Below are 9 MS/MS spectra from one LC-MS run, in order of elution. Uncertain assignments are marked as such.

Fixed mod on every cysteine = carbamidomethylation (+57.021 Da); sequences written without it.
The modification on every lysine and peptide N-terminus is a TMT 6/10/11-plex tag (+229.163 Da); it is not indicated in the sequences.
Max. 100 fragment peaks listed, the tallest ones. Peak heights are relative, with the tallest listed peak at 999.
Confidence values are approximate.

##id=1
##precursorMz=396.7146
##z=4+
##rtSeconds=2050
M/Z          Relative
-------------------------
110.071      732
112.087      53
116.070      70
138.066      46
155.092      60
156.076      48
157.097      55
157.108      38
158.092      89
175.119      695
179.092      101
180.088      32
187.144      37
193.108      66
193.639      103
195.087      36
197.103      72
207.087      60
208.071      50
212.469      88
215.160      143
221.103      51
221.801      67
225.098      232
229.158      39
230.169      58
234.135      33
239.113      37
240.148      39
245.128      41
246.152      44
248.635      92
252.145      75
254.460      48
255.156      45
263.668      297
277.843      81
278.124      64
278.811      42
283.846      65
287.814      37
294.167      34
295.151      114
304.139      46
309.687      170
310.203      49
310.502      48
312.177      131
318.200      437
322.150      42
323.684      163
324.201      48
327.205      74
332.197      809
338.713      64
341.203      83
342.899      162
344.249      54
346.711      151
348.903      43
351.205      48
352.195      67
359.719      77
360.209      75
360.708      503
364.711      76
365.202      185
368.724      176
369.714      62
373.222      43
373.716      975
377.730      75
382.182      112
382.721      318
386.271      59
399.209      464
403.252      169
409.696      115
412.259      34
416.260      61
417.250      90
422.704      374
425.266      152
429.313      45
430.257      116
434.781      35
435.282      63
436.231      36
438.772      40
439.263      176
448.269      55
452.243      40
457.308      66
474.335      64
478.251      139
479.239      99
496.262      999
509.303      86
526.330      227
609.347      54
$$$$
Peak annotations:
110.071 imm(H)
112.087 imm(R-NH3)
157.108 y1-H2O
158.092 y1-NH3
175.119 y1
193.639 b1²⁺
197.103 internal SH-CO
207.087 internal SH-H2O
221.103 internal HT-H2O
225.098 internal SH
229.158 b2²⁺
230.169 tag ion
239.113 internal HT
248.635 y4²⁺
254.460 b4³⁺
263.668 b3-H3PO4²⁺
294.167 y2-H2O
295.151 y2-NH3
304.139 internal PSH-H2O
312.177 y2
322.150 internal PSH
332.197 b4-H3PO4²⁺
352.195 internal HTL
382.182 y3-NH3
382.721 b5-H3PO4²⁺
386.271 b1
399.209 y3
422.704 b5-H2O²⁺
429.313 a2
439.263 b6-H3PO4²⁺
457.308 b2
478.251 y4-H2O
479.239 y4-NH3
496.262 y4
526.330 b3-H3PO4
609.347 y5
Peptide: RAS[+79.9663]HTLLPSHR [95%]

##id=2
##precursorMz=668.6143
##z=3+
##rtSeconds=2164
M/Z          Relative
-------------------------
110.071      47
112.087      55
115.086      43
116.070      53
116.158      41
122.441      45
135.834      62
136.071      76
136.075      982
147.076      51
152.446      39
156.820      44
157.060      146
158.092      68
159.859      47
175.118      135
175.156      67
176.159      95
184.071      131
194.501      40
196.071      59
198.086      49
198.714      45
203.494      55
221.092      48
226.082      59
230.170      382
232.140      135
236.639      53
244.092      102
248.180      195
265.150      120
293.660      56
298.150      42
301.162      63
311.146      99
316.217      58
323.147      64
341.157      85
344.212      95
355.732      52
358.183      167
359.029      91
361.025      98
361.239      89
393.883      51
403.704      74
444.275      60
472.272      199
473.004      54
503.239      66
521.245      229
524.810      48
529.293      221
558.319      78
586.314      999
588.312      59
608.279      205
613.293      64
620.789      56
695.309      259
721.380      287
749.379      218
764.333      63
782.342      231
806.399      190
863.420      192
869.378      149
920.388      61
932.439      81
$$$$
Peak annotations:
112.087 imm(R-NH3)
136.075 imm(Y)
158.092 y1-NH3
175.118 y1
221.092 internal GY
230.170 tag ion
232.140 y2
301.162 y3-H3PO4
316.217 a1
344.212 b1
358.183 y4-H3PO4
444.275 a2
472.272 b2
521.245 y5-H3PO4
529.293 b3
558.319 a4
586.314 b4
608.279 y6-H3PO4
695.309 y7-H3PO4
721.380 a5
749.379 b5
782.342 y8-H3PO4
806.399 b6
863.420 b7
869.378 y9-H3PO4
932.439 b8-H2O
Peptide: NQGGYGGSSSSSSYGS[+79.9663]GR [99%]

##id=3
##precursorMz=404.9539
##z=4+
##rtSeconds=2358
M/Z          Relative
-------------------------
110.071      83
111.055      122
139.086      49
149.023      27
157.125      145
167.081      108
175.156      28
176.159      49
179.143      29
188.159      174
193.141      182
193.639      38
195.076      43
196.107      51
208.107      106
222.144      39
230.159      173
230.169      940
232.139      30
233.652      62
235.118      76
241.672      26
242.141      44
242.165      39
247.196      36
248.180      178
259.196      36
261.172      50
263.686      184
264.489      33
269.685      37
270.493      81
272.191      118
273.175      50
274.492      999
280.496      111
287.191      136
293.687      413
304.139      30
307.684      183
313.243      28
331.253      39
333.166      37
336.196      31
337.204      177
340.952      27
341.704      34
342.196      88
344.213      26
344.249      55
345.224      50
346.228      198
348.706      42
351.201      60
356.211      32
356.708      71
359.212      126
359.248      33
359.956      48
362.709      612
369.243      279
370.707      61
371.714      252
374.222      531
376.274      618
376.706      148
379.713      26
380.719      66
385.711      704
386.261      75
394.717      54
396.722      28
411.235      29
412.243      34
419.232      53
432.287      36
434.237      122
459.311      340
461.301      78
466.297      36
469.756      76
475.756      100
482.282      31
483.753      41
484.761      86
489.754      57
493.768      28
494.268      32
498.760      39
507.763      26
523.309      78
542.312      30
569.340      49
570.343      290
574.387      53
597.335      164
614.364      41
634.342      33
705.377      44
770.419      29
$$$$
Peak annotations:
193.639 b1²⁺
230.169 tag ion
233.652 b2-NH3²⁺
242.165 b2²⁺
307.684 b3²⁺
342.196 b4-H2O²⁺
351.201 b4²⁺
359.248 y1-NH3
376.274 y1
385.711 b5-H3PO4²⁺
434.237 b6-H3PO4²⁺
459.311 y2-CH4SO
466.297 b2-NH3
498.760 b7-H3PO4²⁺
523.309 y2
597.335 b3-NH3
614.364 b3
634.342 y3-H2O
770.419 b5-H3PO4
Peptide: RPMSS[+79.9663]PEM[+15.9949]K [70%]; or RPMS[+79.9663]SPEM[+15.9949]K [30%]

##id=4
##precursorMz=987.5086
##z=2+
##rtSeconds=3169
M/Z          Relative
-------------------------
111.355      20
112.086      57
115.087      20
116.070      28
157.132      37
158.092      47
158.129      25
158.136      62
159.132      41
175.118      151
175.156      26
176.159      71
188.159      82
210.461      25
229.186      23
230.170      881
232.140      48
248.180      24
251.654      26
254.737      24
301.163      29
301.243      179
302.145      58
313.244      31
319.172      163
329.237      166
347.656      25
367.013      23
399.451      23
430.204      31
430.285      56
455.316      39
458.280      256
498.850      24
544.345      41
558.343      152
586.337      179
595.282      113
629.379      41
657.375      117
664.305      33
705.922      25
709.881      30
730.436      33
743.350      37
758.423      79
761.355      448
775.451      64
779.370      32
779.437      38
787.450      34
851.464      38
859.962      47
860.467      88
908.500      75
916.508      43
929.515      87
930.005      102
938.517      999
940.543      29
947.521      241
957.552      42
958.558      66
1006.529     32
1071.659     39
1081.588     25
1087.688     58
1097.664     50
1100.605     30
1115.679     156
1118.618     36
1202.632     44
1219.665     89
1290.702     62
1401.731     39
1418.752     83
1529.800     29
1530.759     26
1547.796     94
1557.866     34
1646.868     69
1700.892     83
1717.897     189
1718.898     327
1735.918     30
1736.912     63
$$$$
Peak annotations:
112.086 imm(R-NH3)
158.092 y1-NH3
175.118 y1
230.170 tag ion
232.140 y2
301.163 y3-H2O
301.243 a1
302.145 y3-NH3
319.172 y3
329.237 b1
430.204 y4-H2O
430.285 a2
455.316 internal KP
458.280 b2
558.343 b6²⁺
586.337 b3
595.282 y5
629.379 a4
657.375 b4
664.305 y6-H3PO4
709.881 y11-H3PO4²⁺
758.423 b5
761.355 y7-H3PO4
779.437 b10-H3PO4²⁺
851.464 b12-H3PO4²⁺
938.517 p-H3PO4²⁺
1087.688 a6
1097.664 b6-H2O
1115.679 b6
1118.618 y8-H3PO4
1219.665 y9-H3PO4
1290.702 y10-H3PO4
1418.752 y11-H3PO4
1547.796 y12-H3PO4
1557.866 b10-H3PO4
Peptide: VEQATKPS[+79.9663]FESGR [99%]

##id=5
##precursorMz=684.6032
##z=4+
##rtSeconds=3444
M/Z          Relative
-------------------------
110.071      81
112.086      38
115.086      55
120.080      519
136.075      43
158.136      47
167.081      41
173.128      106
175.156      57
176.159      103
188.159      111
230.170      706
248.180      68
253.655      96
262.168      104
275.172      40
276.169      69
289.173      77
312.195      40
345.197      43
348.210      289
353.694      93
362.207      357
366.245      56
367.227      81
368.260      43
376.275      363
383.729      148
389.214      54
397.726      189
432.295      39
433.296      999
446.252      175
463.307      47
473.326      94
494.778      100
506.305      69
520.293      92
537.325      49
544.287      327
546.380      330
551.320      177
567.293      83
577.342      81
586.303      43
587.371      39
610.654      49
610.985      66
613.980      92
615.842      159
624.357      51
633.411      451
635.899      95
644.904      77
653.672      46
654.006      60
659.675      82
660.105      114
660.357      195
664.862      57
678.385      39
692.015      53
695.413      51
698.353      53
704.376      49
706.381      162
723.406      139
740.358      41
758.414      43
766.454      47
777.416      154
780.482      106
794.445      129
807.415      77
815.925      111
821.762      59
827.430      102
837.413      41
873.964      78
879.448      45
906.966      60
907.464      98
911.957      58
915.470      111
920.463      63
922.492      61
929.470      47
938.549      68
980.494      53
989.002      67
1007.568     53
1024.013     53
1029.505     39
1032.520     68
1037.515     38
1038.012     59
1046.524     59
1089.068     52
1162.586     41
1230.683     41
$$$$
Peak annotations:
110.071 imm(H)
112.086 imm(R-NH3)
120.080 imm(F)
230.170 tag ion
253.655 b2-NH3²⁺
262.168 b2²⁺
289.173 b3-NH3²⁺
353.694 b4-NH3²⁺
362.207 b4²⁺
367.227 b1
376.275 y1
389.214 b5-NH3²⁺
397.726 b5²⁺
433.296 y2
446.252 b6²⁺
494.778 b7²⁺
506.305 b2-NH3
544.287 b12³⁺
546.380 y3
551.320 b8²⁺
577.342 b3-NH3
615.842 b9²⁺
633.411 y4
660.105 p-H3PO4⁴⁺
660.357 p-H3PO4⁴⁺+i
695.413 a4
704.376 y11-H3PO4²⁺
706.381 b4-NH3
723.406 b4
740.358 internal PLERED
758.414 b11²⁺
766.454 a5
777.416 b5-NH3
780.482 y5
794.445 b5
807.415 b12-NH3²⁺
815.925 b12²⁺
873.964 y14-H3PO4²⁺
922.492 y15-H3PO4²⁺
929.470 b15-H3PO4²⁺
938.549 y7
1007.568 y8-H3PO4
1046.524 b17-H3PO4²⁺
1230.683 b9
Peptide: HRAEAPPLEREDS[+79.9663]GTFSLGK [90%]; or HRAEAPPLEREDSGT[+79.9663]FSLGK [5%]

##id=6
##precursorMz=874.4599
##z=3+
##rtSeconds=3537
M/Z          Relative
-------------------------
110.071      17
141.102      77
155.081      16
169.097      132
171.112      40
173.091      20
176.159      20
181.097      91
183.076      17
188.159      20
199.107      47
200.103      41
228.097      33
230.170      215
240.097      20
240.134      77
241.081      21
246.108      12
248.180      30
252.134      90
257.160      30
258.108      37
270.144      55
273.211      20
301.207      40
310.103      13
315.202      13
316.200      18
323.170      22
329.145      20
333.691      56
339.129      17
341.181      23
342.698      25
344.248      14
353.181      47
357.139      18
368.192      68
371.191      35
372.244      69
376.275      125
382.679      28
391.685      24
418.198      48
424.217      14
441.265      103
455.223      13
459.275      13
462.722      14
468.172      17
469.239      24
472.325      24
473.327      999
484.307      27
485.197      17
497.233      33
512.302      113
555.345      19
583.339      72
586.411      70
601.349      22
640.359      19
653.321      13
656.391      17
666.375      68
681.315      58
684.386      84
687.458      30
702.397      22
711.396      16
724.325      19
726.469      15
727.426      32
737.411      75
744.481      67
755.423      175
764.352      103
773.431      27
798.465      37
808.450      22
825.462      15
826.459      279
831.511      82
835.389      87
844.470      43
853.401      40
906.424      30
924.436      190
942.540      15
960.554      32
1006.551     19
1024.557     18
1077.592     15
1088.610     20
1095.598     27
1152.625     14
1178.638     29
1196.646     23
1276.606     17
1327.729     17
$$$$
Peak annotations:
141.102 internal AP-CO
155.081 internal AT-H2O
169.097 internal AP
171.112 internal PT-CO
173.091 internal AT
181.097 internal PT-H2O
199.107 internal PT
200.103 internal AQ
228.097 internal SGT-H2O
230.170 tag ion
240.097 internal QE-H2O
240.134 internal AAP
246.108 internal SGT
252.134 internal APT-H2O
258.108 internal QE
270.144 internal APT
273.211 a1
301.207 b1
329.145 internal AQE
341.181 internal TAAP
344.248 a2
368.192 internal PAAQ
371.191 internal PTAT
372.244 b2
376.275 y1
441.265 b3-H3PO4
473.327 y2
497.233 internal PAAQE
512.302 b4-H3PO4
583.339 b5-H3PO4
586.411 y3
653.321 a5
681.315 b5
684.386 b6-H3PO4
687.458 y4
726.469 y5-H2O
744.481 y5
755.423 b7-H3PO4
764.352 b6-H2O
826.459 b8-H3PO4
831.511 y6
835.389 b7-H2O
853.401 b7
906.424 b8-H2O
924.436 b8
942.540 y7-H2O
960.554 y7
1006.551 y19²⁺
1024.557 b10-H3PO4
1088.610 y8
1095.598 b11-H3PO4
1196.646 b12-H3PO4
1276.606 b12-H2O
1327.729 y11
Peptide: AAS[+79.9663]AATAAPTATPAAQESGTIPK [99%]

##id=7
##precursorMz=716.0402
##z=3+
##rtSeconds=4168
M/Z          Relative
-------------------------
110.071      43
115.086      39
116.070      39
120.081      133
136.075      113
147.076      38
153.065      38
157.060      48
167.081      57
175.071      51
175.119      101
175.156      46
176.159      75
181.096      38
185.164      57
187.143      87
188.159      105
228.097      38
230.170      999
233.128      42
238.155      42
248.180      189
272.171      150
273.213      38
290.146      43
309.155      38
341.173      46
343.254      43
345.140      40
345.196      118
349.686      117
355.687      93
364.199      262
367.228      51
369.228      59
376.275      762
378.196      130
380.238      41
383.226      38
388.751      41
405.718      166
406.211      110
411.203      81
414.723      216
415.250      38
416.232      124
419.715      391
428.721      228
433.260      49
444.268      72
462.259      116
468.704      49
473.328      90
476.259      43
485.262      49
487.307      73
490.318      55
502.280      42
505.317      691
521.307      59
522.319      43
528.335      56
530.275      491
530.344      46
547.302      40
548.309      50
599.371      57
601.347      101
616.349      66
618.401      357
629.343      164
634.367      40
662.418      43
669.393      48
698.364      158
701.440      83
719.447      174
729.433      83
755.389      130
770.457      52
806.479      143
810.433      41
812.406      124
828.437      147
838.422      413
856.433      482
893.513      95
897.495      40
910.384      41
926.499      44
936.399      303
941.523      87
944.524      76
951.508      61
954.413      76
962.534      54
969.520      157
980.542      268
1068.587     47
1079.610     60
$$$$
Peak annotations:
147.076 internal SS-CO
157.060 internal SS-H2O
175.071 internal SS
230.170 tag ion
345.196 b1
376.275 y1
416.232 b2
487.307 y2-H2O
502.280 a3
505.317 y2
530.275 b3
601.347 a4
618.401 y3
629.343 b4
698.364 b5-H3PO4
701.440 y4-H2O
719.447 y4
755.389 b6-H3PO4
806.479 y5
856.433 b7-H3PO4
893.513 y6
936.399 b7-H2O
954.413 b7
962.534 y7-H2O
969.520 b8-H3PO4
980.542 y7
1068.587 b9-H3PO4
1079.610 y8
Peptide: DANVS[+79.9663]GTLVSSSTLEK [99%]

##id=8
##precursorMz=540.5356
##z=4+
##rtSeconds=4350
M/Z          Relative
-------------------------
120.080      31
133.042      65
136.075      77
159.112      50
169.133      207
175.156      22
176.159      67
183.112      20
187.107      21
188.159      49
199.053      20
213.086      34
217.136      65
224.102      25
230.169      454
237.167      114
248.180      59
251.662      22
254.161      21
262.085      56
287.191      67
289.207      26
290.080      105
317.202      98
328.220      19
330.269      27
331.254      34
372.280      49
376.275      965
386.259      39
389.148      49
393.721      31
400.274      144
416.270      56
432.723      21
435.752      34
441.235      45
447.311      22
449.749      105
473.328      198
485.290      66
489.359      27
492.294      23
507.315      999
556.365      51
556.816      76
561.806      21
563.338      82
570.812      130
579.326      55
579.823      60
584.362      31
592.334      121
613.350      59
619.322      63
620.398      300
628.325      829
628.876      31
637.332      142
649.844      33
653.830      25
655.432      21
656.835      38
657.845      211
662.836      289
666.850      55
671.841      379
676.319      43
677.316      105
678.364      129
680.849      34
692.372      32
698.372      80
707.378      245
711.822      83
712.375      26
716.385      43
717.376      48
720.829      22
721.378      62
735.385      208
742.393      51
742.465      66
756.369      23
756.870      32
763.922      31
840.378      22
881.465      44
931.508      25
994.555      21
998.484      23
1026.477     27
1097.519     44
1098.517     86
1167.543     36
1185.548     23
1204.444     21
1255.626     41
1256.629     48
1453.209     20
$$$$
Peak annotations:
159.112 internal SV-CO
187.107 internal SV
230.169 tag ion
254.161 y2²⁺
289.207 a1
317.202 b1
376.275 y1
416.270 b2
449.749 b6-H3PO4²⁺
485.290 b3-H3PO4
507.315 y2
570.812 b8-H3PO4²⁺
613.350 b4-H3PO4
620.398 y3
628.325 b9-H3PO4²⁺
671.841 b10-H3PO4²⁺
677.316 b9²⁺
711.822 b10-H2O²⁺
716.385 y10-NH3²⁺
720.829 b10²⁺
721.378 b11-H3PO4²⁺
742.393 b5-H3PO4
Peptide: SVS[+79.9663]QERLEDSVLMK [99%]

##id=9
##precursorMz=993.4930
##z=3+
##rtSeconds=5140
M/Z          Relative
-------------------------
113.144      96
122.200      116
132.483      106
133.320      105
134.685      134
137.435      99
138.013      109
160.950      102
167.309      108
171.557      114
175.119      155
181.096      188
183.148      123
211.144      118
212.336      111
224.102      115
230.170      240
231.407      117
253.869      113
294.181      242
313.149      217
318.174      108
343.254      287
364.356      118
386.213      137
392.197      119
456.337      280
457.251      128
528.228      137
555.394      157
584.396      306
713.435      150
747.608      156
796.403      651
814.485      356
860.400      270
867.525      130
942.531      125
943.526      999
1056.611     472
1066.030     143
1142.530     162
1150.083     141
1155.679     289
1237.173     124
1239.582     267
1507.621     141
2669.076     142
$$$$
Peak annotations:
175.119 y1
230.170 tag ion
313.149 internal PSGA
343.254 b1
386.213 y3-CH4SO
456.337 b2
457.251 y4-CH4SO
584.396 b3
713.435 b4
796.403 y7-CH4SO
814.485 b5
860.400 y7
943.526 b6
1056.611 b7
1142.530 y11-CH4SO
1155.679 b8
1239.582 y12-CH4SO
Peptide: LLQETELVEPLT[+79.9663]PSGAMPNQAQM[+15.9949]R [55%]; or LLQETELVEPLTPS[+79.9663]GAMPNQAQM[+15.9949]R [30%]

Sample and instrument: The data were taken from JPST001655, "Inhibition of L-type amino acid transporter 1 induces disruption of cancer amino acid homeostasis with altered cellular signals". Origin (species): Homo sapiens. Phosphoproteomics of three human biliary tract cancer cell lines treated briefly with the LAT1 inhibitor JPH203 versus untreated controls. Cells were treated for 15 or 30 minutes to find immediate phosphorylation signaling changes. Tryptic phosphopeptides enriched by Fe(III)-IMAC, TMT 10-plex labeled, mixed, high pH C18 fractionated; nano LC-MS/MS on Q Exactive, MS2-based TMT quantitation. Recorded for this sample: material: biliary tract cancer cells; strain: KKU-100; time: 30 min; extract: Fe(III)-IMAC phosphopeptide enrichment. Digestion: trypsin. Spectrometer: Q Exactive.